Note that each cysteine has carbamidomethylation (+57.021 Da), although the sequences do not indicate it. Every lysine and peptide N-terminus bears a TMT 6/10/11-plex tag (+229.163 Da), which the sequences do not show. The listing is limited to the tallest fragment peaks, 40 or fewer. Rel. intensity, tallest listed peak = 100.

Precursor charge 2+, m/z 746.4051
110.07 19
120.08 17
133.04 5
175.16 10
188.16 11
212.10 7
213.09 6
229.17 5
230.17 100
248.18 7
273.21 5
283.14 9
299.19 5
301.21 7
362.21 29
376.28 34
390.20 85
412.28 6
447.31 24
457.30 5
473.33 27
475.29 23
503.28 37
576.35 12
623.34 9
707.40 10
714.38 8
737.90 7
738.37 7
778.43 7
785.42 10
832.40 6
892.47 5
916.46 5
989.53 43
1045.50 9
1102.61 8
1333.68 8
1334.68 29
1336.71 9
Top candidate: CLPNAMEAK
Match confidence: high
Calculated mass: 1490.7991 Da
Mass error: -2.3 ppm
Bond coverage: 8 of 8
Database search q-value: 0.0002
Taxon: Bos taurus
Observed mass: 1490.796 Da
Assigned peaks:
110.07 19 n/a
120.08 17 n/a
133.04 5 imm. C(cam)
175.16 10 n/a
188.16 11 n/a
212.10 7 int PN
213.09 6 n/a
229.17 5 n/a
230.17 100 whole tag
248.18 7 n/a
273.21 5 n/a
283.14 9 int PNA
299.19 5 n/a
301.21 7 n/a
362.21 29 a1
376.28 34 y1
390.20 85 b1
412.28 6 n/a
447.31 24 y2
457.30 5 n/a
473.33 27 n/a
475.29 23 a2
503.28 37 b2
576.35 12 y3
623.34 9 n/a
707.40 10 y4
714.38 8 b4
737.90 7 p-17(2+)
738.37 7 n/a
778.43 7 y5
785.42 10 b5
832.40 6 n/a
892.47 5 y6
916.46 5 b6
989.53 43 y7
1045.50 9 b7
1102.61 8 y8
1333.68 8 n/a
1334.68 29 n/a
1336.71 9 n/a

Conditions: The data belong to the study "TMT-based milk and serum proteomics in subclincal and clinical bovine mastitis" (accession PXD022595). The sample was prepared from Bos taurus. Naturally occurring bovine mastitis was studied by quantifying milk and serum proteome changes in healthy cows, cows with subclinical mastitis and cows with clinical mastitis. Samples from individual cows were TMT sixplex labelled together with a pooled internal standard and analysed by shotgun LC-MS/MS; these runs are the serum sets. The sample: material: serum. Proteins were digested with trypsin. The experiment used Q Exactive as its mass spectrometer.